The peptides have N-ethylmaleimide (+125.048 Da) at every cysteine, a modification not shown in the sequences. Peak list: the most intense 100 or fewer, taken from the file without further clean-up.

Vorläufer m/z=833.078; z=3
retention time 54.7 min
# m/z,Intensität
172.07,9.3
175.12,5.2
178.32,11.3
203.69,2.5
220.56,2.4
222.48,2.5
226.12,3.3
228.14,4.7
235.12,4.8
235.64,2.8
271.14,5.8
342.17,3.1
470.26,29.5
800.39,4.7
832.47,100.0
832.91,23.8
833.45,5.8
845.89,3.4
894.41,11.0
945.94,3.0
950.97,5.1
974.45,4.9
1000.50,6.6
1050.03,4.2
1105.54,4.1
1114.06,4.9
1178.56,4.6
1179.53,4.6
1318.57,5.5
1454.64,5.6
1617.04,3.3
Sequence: GNVQVVLPHVTESYSSSQDPPEK
Assignment confidence: 99%
Other candidates: -
Modifications: none
Molecular formula: C108H169N29O39
Theoretical neutral mass: 2496.2132 Da
Bonds covered: 11 of 22
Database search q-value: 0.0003
Observed mass: 2496.212 Da
Identified fragments: 172.07: b2 | 228.14: internal VQ | 235.12: internal PH | 235.64: y4²⁺ | 271.14: b3 | 470.26: y4 | 800.39: y7 | 845.89: y15²⁺ | 894.41: y16²⁺ | 950.97: y17²⁺ | 974.45: y9 | 1000.50: y18²⁺ | 1050.03: y19²⁺ | 1105.54: y20-NH3²⁺ | 1114.06: y20²⁺ | 1454.64: y13

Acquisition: Organisms in this study: Yarrowia lipolytica and Rhodotorula toruloides. Experimental condition: strain: IFO0880; material: cells; method: label-free data-dependent acquisition, Orbitrap Fusion Lumos. Cleaved with trypsin. Ions fragmented via HCD.